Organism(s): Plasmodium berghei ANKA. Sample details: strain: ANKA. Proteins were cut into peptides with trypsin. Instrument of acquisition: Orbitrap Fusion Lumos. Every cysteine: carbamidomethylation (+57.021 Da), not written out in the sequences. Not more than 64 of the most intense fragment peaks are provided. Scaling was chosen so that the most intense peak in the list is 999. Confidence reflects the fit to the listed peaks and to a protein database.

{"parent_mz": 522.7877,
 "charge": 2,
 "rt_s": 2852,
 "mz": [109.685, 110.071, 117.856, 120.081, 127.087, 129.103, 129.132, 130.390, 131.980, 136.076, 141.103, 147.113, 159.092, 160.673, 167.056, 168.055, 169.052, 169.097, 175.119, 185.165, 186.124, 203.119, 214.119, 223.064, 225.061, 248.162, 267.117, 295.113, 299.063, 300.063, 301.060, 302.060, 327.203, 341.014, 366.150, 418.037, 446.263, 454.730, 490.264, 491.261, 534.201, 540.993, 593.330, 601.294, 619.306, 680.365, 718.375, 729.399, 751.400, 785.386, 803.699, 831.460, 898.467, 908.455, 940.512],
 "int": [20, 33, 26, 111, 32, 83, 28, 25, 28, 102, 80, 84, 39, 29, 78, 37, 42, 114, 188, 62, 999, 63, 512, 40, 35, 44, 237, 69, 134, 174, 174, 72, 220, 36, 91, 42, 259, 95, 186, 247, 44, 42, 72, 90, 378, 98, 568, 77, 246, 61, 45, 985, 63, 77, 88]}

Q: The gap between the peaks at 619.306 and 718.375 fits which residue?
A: Difference 99.069, in line with valine (V) (residue mass 99.068).

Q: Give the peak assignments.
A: 175.119 (y1+); 490.264 (y4+); 619.306 (y5+); 718.375 (y6+); 831.460 (y7+); 214.119 (b2+); 327.203 (b3+); 601.294 (y5-H2O+); 186.124 (a2+)

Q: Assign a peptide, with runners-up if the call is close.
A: NVLVESIDR
Assignment confidence: firm, 99%
Other possibilities: none found
Probable co-eluting peptide: M(+15.99)FASFPTTK (2+), giving 147.113 (y1+); 248.162 (y2+); 295.113 (b2+); 366.150 (b3+); 446.263 (y4+); 593.330 (y5+); 680.365 (y6+); 751.400 (y7+); 898.467 (y8+)